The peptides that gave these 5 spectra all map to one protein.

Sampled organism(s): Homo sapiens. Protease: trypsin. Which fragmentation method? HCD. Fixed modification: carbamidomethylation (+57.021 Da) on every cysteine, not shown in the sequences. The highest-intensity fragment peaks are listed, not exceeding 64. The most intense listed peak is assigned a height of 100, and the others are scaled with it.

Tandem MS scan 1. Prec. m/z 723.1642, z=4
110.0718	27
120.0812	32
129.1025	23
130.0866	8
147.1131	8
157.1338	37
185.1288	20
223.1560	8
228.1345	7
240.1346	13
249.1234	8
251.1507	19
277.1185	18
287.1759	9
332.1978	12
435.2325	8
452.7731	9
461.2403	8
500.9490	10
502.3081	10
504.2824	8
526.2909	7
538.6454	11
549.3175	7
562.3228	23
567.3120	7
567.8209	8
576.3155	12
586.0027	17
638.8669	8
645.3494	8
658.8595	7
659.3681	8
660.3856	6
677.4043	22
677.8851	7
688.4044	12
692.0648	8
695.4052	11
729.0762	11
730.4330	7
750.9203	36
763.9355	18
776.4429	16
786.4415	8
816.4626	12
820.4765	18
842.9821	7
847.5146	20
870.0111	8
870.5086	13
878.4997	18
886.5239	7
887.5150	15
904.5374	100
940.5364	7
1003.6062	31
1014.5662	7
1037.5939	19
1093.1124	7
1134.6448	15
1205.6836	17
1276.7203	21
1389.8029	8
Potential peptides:
* ALFEKVQPTHVIHLAAMVGGLFRNIK (confidence 99%)
Peak assignments:
H immonium	110.07
F immonium	120.08
y1-H2O+	129.10
y1-NH3+	130.09
y1+	147.11
a2+	157.13
b2+	185.13
internal-IH-CO	223.16
internal-VQ	228.13
internal-FE-CO	249.12
internal-IH	251.15
internal-FE	277.12
b3+	332.20
internal-PTHV	435.23
y8++	452.77
b4+	461.24
b13+++	500.95
y9++	502.31
internal-FEKV	504.28
b14+++	538.65
b15+++	562.32
b10-H2O++	567.31
b10++	576.32
b16+++	586.00
y12++	638.87
y5-NH3+	660.39
y5+	677.40
b6+	688.40
y19+++	692.06
y13++	695.41
b13++	750.92
y14++	763.94
b7+	816.46
y15++	820.48
b15++	842.98
y7+	847.51
y16++	870.01
y16++ isotope	870.51
b16++	878.50
y8-NH3+	887.52
y8+	904.54
y9+	1003.61
b9+	1014.57
y19++	1037.59
y20-NH3++	1093.11
y10+	1134.64
y11+	1205.68
y12+	1276.72
y13+	1389.80

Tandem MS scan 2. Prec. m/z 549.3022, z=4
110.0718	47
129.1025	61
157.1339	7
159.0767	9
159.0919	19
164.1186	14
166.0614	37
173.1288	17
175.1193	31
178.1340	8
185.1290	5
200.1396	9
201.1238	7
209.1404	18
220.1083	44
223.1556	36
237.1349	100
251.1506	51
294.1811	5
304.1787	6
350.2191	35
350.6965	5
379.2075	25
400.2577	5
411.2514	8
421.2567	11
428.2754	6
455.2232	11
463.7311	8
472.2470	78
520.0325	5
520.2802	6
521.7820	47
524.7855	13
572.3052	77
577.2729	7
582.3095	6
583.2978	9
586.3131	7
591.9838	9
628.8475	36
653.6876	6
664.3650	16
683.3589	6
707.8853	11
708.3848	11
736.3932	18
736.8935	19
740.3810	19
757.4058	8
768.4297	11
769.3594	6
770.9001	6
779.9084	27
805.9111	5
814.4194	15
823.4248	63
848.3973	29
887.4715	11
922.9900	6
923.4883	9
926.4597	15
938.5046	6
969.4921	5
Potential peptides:
* VHLAKSSGSALTVWGTGNPRR (confidence 99%)
Peak assignments:
H immonium	110.07
internal-LA-CO	157.13
internal-SA	159.08
W immonium	159.09
internal-TV-CO	173.13
y1+	175.12
internal-LA	185.13
internal-AK	200.14
internal-TV	201.12
a2+	209.14
internal-HL-CO	223.16
b2+	237.13
internal-HL	251.15
b3+	350.22
y6++	350.70
y7++	379.21
internal-LAKS	400.26
y3-NH3+	411.25
b4+	421.26
y3+	428.28
y8-NH3++	463.73
y8++	472.25
y15+++	520.28
y9++	521.78
y10++	572.31
y5-NH3+	582.31
y17+++	591.98
y11++	628.85
y12++	664.37
y6-NH3+	683.36
y13++	707.89
y13++ isotope	708.38
y14++	736.39
y14++ isotope	736.89
y7-NH3+	740.38
y7+	757.41
y15-H2O++	770.90
y15++	779.91
y16-H2O++	814.42
y16++	823.42
y17++	887.47
y18++	922.99
b19-H2O++	923.49
y8-NH3+	926.46
b10+	938.50

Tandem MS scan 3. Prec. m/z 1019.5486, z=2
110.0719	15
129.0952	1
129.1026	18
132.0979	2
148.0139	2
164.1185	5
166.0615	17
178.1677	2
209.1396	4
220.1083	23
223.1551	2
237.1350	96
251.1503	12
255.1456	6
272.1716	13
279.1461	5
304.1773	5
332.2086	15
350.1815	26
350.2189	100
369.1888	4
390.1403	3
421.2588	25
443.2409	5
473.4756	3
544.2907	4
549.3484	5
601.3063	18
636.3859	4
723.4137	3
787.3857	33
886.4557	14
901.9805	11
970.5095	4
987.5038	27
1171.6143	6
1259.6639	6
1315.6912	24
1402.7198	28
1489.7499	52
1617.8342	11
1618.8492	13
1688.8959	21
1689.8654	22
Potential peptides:
* VHLAKSSGSALTVWGTGNPR (confidence 99%)
Peak assignments:
H immonium	110.07
a2+	209.14
internal-HL-CO	223.16
b2+	237.14
internal-HL	251.15
y2-NH3+	255.15
y2+	272.17
b3-H2O+	332.21
b3+	350.22
y3-NH3+	369.19
b4+	421.26
y4+	443.24
y5+	544.29
b5+	549.35
y6+	601.31
b6+	636.39
b7+	723.41
y7+	787.39
y8+	886.46
y9+	987.50
y11+	1171.61
y13+	1315.69
y14+	1402.72
y15+	1489.75
y16+	1617.83
y16+ isotope	1618.85
y17+	1688.90

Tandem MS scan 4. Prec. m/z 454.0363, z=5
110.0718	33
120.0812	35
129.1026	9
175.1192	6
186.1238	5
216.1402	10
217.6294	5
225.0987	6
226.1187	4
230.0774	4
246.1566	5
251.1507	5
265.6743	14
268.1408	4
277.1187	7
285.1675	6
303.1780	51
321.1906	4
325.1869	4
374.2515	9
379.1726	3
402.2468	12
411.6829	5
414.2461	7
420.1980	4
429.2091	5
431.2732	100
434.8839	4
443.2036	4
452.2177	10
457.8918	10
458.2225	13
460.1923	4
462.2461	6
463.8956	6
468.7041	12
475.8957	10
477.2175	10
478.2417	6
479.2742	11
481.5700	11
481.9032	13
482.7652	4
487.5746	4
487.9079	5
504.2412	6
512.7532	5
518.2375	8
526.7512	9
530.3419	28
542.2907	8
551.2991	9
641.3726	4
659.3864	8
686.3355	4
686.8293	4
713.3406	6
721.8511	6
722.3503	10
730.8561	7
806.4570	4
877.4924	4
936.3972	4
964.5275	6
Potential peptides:
* KNVHMNDNVLHSAFEVGARK (confidence 99%)
Peak assignments:
H immonium	110.07
F immonium	120.08
y1-H2O+	129.10
y4++	216.14
internal-HS	225.10
b2-NH3+	226.12
internal-ND	230.08
internal-LH	251.15
y5++	265.67
internal-FE	277.12
internal-GAR	285.17
y6-H2O++	321.19
b3-NH3+	325.19
y3+	374.25
b7-NH3++	411.68
y4-NH3+	414.25
b7++	420.20
y4+	431.27
b11+++	434.88
internal-HSAF	443.20
b4-NH3+	462.25
b12+++	463.90
b8-NH3++	468.70
b8++	477.22
b4+	479.27
y9++	482.77
b13+++	487.57
b13+++ isotope	487.91
b9-NH3++	518.24
b9++	526.75
y5+	530.34
y10-H2O++	542.29
y10++	551.30
y6-H2O+	641.37
y6+	659.39
b12-H2O++	686.34
b12-NH3++	686.83
b13-H2O++	721.85
b13-NH3++	722.35
b13++	730.86
y7+	806.46
y8+	877.49
b8-NH3+	936.40
y9+	964.53

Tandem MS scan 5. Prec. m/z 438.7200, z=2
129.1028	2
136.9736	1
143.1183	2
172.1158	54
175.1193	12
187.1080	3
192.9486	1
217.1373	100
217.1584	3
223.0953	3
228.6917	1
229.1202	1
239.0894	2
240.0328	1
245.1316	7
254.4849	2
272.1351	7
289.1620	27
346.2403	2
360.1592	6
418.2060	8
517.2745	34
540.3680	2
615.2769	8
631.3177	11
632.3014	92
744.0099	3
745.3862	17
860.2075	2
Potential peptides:
* MIDVQ(+0.98)NR (confidence 90%)
Peak assignments:
y1+	175.12
a2+	217.14
internal-ID	229.12
b2+	245.13
y2-NH3+	272.14
y2+	289.16
b3+	360.16
y3+	418.21
y4+	517.27
y5-NH3+	615.28
y5+	632.30
y6+	745.39

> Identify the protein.
GDP-L-fucose synthase (GFUS, Q13630).

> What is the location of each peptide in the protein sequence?
ALFEKVQPTHVIHLAAMVGGLFRNIK (56-81), KNVHMNDNVLHSAFEVGARK (89-108), MIDVQNR (149-155), VHLAKSSGSALTVWGTGNPR (195-214), VHLAKSSGSALTVWGTGNPRR (195-215).

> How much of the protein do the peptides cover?
Sequence coverage: 74/321 residues, 23%.